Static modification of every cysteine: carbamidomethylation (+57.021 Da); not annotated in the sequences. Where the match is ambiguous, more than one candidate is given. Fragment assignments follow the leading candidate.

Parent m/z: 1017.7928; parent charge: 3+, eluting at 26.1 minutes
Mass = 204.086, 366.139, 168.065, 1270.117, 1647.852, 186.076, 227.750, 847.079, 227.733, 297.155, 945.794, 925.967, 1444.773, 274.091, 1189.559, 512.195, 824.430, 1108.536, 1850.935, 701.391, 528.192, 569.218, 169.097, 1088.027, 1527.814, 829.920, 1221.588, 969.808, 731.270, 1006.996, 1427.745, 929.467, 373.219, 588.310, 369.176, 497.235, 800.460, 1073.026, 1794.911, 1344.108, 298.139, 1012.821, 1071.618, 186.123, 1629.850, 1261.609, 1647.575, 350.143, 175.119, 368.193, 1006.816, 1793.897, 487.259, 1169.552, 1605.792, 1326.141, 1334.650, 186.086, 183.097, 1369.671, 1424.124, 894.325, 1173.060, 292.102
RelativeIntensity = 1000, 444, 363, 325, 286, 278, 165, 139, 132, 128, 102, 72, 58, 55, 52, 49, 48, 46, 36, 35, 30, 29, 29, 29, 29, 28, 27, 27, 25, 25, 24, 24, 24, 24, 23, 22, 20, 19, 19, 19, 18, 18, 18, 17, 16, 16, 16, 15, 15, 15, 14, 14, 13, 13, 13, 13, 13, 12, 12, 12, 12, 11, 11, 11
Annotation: y1 at 175.119, y3 at 373.219, y4 at 487.259, y5 at 588.310, y6 at 701.391, y7 at 800.460, y10 at 1071.618, b2 at 186.086, HexNAc-2H2O at 168.065, HexNAc-H2O at 186.076, HexNAc at 204.086, HexHexNAc at 366.139, HexHexNAcFuc at 512.195, Hex2HexNAc at 528.192, Y1^2 at 824.430, Y2^2 at 925.967, Y3^2 at 1006.996, Y4^2 at 1088.027, Y0 at 1444.773, Y1 at 1647.852, Y1+Fuc at 1793.897, Y2 at 1850.935, Y1+Fuc 13C at 1794.911
Possible sequences:
* ANSTGTLVITNPTR plus an N-glycan near 1607 Da; its composition is open (0.90)
Measured neutral mass: 3050.357 Da

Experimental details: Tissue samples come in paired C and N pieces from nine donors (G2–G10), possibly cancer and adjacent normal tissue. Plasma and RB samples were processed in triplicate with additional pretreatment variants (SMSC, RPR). Cleaved with trypsin. These are HCD spectra.